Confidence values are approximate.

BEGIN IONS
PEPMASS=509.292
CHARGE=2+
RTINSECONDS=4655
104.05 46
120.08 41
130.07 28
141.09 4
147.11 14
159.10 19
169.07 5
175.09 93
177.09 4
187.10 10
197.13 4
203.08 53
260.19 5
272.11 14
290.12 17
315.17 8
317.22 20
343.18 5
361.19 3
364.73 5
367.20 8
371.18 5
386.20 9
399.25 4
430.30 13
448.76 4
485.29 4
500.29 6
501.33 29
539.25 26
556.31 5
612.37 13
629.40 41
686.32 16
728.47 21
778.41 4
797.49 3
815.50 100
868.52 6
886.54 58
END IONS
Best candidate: MASVQALGLK (confident, 99%)
Elemental formula: C44H80N12O13S | Share of listed intensity explained: 69% | Cleavages seen: 7 of 9 | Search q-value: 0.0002 | Source protein: Galectin (HPBE_LOCUS11953, A0A183FUQ2) | Measured neutral mass: 1016.569 Da | Termini: one end was not made by the enzyme | Order not fixed by the main ion series: Q5-A6, G8-L9
Matched peaks:
104.05 imm(M)
147.11 y1
175.09 a2
203.08 b2
272.11 b3-H2O
290.12 b3
317.22 y3
371.18 b4-H2O
386.20 int. ASVQ
399.25 y8-H2O²⁺
430.30 y4
500.29 prec-H2O²⁺
612.37 y6-NH3
629.40 y6
728.47 y7
797.49 y8-H2O
815.50 y8
868.52 y9-H2O
886.54 y9

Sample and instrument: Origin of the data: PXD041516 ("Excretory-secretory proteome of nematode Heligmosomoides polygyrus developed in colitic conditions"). Organism(s): Heligmosomoides polygyrus bakeri. Recorded for this sample: material: excretory-secretory products; time: L4 stage (6 days post infection). Proteins were digested with trypsin. MS instrument: LTQ Orbitrap Elite.